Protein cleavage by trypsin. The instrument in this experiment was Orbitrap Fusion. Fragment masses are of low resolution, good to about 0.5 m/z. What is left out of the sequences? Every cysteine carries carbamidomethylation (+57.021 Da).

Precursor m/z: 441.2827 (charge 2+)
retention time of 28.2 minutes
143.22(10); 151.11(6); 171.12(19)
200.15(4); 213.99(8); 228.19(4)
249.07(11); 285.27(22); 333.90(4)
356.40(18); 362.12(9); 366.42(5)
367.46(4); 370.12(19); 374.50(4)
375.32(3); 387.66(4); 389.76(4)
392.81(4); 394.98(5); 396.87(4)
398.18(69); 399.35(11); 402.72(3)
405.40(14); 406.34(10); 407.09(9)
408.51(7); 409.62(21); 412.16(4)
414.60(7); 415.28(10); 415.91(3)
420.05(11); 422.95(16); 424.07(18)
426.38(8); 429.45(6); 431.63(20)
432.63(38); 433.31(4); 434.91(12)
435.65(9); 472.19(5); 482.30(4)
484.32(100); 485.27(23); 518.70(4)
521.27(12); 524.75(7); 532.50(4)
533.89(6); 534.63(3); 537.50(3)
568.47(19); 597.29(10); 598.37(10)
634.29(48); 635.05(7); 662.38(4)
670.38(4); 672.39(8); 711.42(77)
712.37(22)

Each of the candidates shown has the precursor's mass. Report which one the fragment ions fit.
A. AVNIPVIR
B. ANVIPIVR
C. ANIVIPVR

AVNIPVIR, option A. How many b and y ions match? 9 for A, 6 for B and 3 for C.

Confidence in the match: confident
Peak labels: 484.32 (y4); 711.42 (y6); 398.18 (b4); 432.63 (p-H2O++); 485.27 (y4 isotope); 285.27 (b3); 712.37 (y6 isotope); 171.12 (b2); 356.40 (y6++); 399.35 (b4 isotope); 597.29 (y5)